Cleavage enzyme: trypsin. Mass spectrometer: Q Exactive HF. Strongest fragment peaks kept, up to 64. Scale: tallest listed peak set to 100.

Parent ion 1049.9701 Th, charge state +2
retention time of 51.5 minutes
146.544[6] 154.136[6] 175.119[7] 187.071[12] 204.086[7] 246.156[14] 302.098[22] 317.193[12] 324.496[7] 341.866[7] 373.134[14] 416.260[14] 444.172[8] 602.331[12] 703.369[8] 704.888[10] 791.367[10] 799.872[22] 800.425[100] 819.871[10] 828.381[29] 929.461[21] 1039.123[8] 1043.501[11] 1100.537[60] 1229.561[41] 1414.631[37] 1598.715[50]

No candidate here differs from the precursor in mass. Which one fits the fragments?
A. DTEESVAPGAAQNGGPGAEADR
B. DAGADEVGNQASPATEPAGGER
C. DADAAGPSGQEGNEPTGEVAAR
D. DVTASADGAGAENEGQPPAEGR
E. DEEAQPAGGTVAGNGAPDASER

C - DADAAGPSGQEGNEPTGEVAAR. Compare the matched b and y ions: 1 for A, 2 for B, 19 for C, 1 for D and 1 for E.

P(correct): 0.99
Peak annotations:
175.119  y1
246.156  y2
317.193  y3
416.260  y4
602.331  y6
703.369  y7
800.425  y8
929.461  y9
1043.501  y10
1100.537  y11
1229.561  y12
1414.631  y14
1598.715  y16
799.872  y16++
828.381  y17++
187.071  b2
302.098  b3
373.134  b4
444.172  b5
791.367  y16-NH3++
819.871  y17-NH3++